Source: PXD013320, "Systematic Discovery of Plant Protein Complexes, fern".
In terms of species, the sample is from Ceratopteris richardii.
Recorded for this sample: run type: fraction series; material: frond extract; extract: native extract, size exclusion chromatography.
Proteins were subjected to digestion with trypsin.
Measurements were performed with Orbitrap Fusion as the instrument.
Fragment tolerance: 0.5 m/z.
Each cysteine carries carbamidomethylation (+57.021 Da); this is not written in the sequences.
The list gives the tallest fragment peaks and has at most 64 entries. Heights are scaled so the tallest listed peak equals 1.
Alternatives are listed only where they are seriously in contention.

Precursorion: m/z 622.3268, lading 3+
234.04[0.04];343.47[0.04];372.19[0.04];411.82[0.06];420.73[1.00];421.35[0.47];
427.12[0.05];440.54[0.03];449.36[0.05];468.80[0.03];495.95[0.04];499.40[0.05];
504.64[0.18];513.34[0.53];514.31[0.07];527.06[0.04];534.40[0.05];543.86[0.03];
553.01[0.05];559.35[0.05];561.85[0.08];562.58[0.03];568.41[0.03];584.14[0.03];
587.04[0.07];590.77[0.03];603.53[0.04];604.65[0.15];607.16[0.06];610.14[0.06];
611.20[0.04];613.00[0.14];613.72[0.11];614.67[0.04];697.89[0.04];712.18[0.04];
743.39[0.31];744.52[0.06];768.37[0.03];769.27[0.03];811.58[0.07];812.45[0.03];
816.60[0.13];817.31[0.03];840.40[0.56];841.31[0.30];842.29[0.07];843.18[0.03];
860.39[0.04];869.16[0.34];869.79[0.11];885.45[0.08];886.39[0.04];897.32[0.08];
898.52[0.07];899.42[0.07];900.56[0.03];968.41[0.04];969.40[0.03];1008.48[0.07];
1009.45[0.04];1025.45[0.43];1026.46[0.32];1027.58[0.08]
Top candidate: KDVKPAEEGAPPSPVESK (near certain)
Elemental formula: C81H133N21O29
Calculated monoisotopic mass: 1863.9578 Da
Share of listed intensity explained: 66%
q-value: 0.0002
Organism: Ceratopteris richardii
Residues whose order the peaks leave open: V3-K4, G9-A10, P12-S13, P14-E16, S17-K18
Fragment annotation:
* 234.04 = y(2)
* 559.35 = y(5)
* 743.39 = y(7)
* 840.40 = y(8)
* 420.73 = y(8) 2+
* 968.41 = y(10)
* 613.72 = y(12) 2+
* 697.89 = y(14) 2+
* 811.58 = y(16) 2+
* 869.16 = y(17) 2+
* 568.41 = b(5)
* 768.37 = b(7)
* 897.32 = b(8)
* 1025.45 = b(10)
* 513.34 = b(10) 2+
* 561.85 = b(11) 2+
* 816.60 = b(16) 2+
* 604.65 = y(12)-H2O 2+
* 504.64 = b(10)-H2O 2+ or b(10)-NH3 2+
* 744.52 = y(7) iso1
* 841.31 = y(8) iso1
* 969.40 = y(10) iso1
* 1026.46 = b(10) iso1